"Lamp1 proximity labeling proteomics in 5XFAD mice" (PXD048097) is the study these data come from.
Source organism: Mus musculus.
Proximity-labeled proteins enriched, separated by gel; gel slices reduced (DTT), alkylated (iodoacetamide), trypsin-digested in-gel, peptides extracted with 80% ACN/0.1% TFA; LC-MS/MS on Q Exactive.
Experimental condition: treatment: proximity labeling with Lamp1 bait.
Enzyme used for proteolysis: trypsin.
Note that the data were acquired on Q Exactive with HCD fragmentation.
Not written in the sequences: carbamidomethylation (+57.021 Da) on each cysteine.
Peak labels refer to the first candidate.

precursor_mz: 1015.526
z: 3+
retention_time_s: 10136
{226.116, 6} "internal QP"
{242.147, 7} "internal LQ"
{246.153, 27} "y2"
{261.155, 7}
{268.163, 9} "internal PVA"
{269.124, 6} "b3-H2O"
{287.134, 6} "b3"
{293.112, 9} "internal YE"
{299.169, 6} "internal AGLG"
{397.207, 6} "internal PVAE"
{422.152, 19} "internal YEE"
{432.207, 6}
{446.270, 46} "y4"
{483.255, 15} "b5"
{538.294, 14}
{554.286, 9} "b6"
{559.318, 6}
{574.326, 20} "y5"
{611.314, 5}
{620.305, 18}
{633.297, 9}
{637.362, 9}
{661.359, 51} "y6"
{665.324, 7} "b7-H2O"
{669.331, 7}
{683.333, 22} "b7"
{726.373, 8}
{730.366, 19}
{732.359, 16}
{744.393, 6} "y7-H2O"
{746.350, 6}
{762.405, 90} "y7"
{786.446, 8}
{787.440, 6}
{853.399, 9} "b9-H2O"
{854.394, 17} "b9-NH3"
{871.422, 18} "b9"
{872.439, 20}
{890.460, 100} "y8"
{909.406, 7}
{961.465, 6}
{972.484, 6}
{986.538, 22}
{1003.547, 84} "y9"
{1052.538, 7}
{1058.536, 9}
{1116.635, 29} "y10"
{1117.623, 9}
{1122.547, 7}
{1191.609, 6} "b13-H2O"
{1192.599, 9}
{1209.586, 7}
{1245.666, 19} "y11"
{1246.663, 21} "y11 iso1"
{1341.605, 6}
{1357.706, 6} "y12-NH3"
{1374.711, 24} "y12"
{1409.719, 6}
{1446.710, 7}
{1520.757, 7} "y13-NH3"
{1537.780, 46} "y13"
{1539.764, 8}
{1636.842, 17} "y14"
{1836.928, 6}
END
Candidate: ASQPVAESTPAGLGAAVYEEILQTSQSIAR
Match probability: 0.99
Modified residues: none; Molecular formula: C131H214N36O47; Calculated monoisotopic mass: 3043.5462 Da; Matched intensity: 73%; Bond coverage: 17 of 29; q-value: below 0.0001; From protein: Protein bassoon (Bsn, O88737); Species: Mus musculus; Residues whose order the peaks leave open: A1-Q3, P4-V5, S8-T9, P10-A16, S27-I28, A29-R30